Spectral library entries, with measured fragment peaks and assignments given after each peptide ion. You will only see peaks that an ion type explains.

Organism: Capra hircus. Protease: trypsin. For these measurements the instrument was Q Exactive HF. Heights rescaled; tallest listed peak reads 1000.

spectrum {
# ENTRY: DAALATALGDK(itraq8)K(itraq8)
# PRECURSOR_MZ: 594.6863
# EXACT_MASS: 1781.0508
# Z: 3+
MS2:
155.082 <45> (internal AT-H2O)
157.134 <162> (internal AL-CO)
159.077 <415> (a2)
173.093 <91> (internal AT)
185.129 <115> (internal AL)
187.072 <1000> (b2)
230.114 <25> (a3)
258.109 <820> (b3)
268.166 <44> (internal LAT-H2O)
286.177 <36> (internal LAT)
305.210 <117> (tag ion)
371.194 <83> (b4)
442.308 <168> (y2^2)
451.317 <226> (y1)
499.824 <42> (y3^2)
528.334 <217> (y4^2)
584.876 <126> (y5^2)
620.393 <80> (y6^2)
670.916 <89> (y7^2)
706.432 <34> (y8^2)
1055.660 <29> (y4)
}
Conf.: confident, 99%

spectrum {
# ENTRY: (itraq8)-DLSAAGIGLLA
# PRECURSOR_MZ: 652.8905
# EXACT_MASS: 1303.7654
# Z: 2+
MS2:
101.071 <26> (internal AG-CO)
129.065 <21> (internal AG)
171.113 <102> (internal GI)
199.180 <50> (internal LL-CO)
203.139 <206> (y2)
227.175 <23> (internal LL)
420.236 <360> (b1)
505.324 <34> (a2)
533.319 <126> (b2)
592.357 <26> (a3)
602.341 <150> (b3-H2O)
620.350 <209> (b3)
663.396 <52> (a4)
673.375 <106> (b4-H2O)
691.387 <329> (b4)
744.418 <24> (b5-H2O)
762.425 <268> (b5)
801.433 <43> (b6-H2O)
819.447 <1000> (b6)
904.538 <63> (a7)
932.537 <150> (b7)
971.539 <41> (b8-H2O)
989.555 <547> (b8)
1102.646 <22> (b9)
}
Conf.: confident, 99%